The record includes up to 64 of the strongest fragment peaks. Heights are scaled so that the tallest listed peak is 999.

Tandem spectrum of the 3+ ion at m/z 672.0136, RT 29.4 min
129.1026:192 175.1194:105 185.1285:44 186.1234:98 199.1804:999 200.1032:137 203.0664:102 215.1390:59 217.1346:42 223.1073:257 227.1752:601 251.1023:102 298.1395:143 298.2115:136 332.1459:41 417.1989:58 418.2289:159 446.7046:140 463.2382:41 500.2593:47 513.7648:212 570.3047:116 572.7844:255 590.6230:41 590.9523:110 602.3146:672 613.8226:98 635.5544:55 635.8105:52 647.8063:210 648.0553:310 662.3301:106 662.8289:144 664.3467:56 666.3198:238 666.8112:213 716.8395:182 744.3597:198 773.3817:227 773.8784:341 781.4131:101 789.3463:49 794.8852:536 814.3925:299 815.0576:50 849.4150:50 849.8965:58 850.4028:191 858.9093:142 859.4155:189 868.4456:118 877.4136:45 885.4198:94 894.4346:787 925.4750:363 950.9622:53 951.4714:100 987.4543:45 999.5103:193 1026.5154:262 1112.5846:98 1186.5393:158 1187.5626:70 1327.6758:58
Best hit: LLAQTC(+57.02)SQIGKPDPSPSSK [0.99]
Modified residues: carbamidomethylation on C6; Formula: C85H144N24O30S; Error: -0.6 ppm; Intensity explained: 54%; Cleavages seen: 11 of 18; Taxon: Homo sapiens; Order taken from the database: S7-Q8, G10-K11, P12-D13, P14-S15, P16-K19
Fragment annotation:
129.1026 192 y1-H2O
175.1194 105 none
185.1285 44 internal LA
186.1234 98 internal GK
199.1804 999 a2
200.1032 137 internal AQ
203.0664 102 none
215.1390 59 none
217.1346 42 none
223.1073 257 none
227.1752 601 b2
251.1023 102 none
298.1395 143 none
298.2115 136 b3
332.1459 41 none
417.1989 58 none
418.2289 159 y4
446.7046 140 none
463.2382 41 y9-NH3 2+
500.2593 47 y10 2+
513.7648 212 none
570.3047 116 none
572.7844 255 none
590.6230 41 none
590.9523 110 none
602.3146 672 y6
613.8226 98 none
635.5544 55 none
635.8105 52 none
647.8063 210 none
648.0553 310 none
662.3301 106 none
662.8289 144 none
664.3467 56 y13 2+
666.3198 238 none
666.8112 213 none
716.8395 182 none
744.3597 198 y14 2+
773.3817 227 none
773.8784 341 none
781.4131 101 none
789.3463 49 none
794.8852 536 y15 2+
814.3925 299 y8
815.0576 50 none
849.4150 50 none
849.8965 58 y16-H2O 2+
850.4028 191 y16-NH3 2+
858.9093 142 y16 2+
859.4155 189 y16 2+ 13C
868.4456 118 none
877.4136 45 none
885.4198 94 b8-NH3
894.4346 787 y17 2+
925.4750 363 none
950.9622 53 y18 2+
951.4714 100 y18 2+ 13C
987.4543 45 none
999.5103 193 y10
1026.5154 262 none
1112.5846 98 y11
1186.5393 158 none
1187.5626 70 none
1327.6758 58 y13

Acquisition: Source organism: Homo sapiens. Recorded for this sample: strain: HEK293T; medium: DMEM with 10% fetal calf serum and 2 mM glutamine; method: Q Exactive, HCD, label-free. For these spectra the fragmentation method was HCD.